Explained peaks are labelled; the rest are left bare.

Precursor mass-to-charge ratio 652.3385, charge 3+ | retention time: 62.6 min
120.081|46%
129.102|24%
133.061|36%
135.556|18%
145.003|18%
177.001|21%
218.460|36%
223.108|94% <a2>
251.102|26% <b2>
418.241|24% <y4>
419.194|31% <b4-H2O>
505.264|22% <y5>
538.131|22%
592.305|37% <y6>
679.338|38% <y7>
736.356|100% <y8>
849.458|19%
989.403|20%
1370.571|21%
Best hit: SYSVVKEIEALGSSSGSVR, probability 90%
Chemical formula: C83H139N23O31; Backbone bonds with an ion: 6 of 18

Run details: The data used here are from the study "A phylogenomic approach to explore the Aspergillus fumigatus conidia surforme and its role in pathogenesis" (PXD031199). Experimental condition: material: conidial surface peptides (trypsin shaving); medium: potato dextrose agar. Enzyme used for proteolysis: trypsin. The instrument was Q Exactive HF.